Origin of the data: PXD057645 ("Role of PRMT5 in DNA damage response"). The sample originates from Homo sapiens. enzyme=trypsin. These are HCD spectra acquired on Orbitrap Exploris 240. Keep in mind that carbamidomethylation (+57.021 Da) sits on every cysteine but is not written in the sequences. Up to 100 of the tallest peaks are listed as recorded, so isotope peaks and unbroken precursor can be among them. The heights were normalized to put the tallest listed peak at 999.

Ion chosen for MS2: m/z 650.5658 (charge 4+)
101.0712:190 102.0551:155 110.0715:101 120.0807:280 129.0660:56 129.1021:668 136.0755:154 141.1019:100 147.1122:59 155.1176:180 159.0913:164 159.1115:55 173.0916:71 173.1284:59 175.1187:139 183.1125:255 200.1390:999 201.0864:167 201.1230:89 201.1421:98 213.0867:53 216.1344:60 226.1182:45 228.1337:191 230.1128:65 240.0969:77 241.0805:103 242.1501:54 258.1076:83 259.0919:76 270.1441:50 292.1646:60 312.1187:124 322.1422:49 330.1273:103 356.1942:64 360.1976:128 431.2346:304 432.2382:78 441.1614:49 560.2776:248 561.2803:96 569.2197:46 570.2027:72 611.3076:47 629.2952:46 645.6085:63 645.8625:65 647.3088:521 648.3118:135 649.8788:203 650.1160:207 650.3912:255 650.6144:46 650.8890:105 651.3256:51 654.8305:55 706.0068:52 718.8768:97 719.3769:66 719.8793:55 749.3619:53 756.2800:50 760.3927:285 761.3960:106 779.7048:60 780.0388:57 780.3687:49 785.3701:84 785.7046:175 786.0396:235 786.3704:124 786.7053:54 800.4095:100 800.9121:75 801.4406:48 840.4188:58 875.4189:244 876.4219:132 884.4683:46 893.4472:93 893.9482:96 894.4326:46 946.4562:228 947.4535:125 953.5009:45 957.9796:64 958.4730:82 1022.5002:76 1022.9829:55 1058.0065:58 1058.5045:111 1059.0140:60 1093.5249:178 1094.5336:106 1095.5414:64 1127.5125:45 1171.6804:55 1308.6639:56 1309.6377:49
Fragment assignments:
175.12 → y1
360.20 → y3
431.23 → y4
560.28 → y5
647.31 → y6
760.39 → y7
875.42 → y8
946.46 → y9
1093.52 → y10
611.31 → y11(2+)
654.83 → y12(2+)
718.88 → y13(2+)
800.41 → y14(2+)
893.45 → y15(2+)
1058.01 → y18(2+)
228.13 → b2
356.19 → b3
629.30 → y6-H2O
200.14 → a2
173.09 → int(EA-CO)
173.13 → int(LS-CO)
183.11 → int(LS-H2O)
201.09 → int(EA)
201.12 → int(LS)
216.13 → int(KS)
230.11 → int(QE-CO)
240.10 → int(QE-H2O)
241.08 → int(EE-H2O)
242.15 → int(LQ)
258.11 → int(QE)
259.09 → int(EE)
292.16 → int(YK)
312.12 → int(EAE-H2O)
330.13 → int(EAE)
101.07 → immonium Q
102.06 → immonium E
120.08 → immonium F
136.08 → immonium Y
159.09 → immonium W
201.14 → a2 M+1
432.24 → y4 M+1
561.28 → y5 M+1
648.31 → y6 M+1
719.38 → y13(2+) M+1
719.88 → y13(2+) M+2
761.40 → y7 M+1
800.91 → y14(2+) M+1
876.42 → y8 M+1
893.95 → y15(2+) M+1
947.45 → y9 M+1
1058.50 → y18(2+) M+1
1059.01 → y18(2+) M+2
1094.53 → y10 M+1
1095.54 → y10 M+2
Best match: NLQEAEEWYKSKFADLSEAANR (99%)
Modifications: none
Formula: C114H171N31O39
Monoisotopic mass: 2598.2350 Da
Precursor error: -0.4 ppm
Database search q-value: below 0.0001
From protein: Vimentin (VIM, P08670)
Location: 283-304
Protein's organism: Homo sapiens
Residues the ladder does not order: N1-L2, A5-E7, A20-N21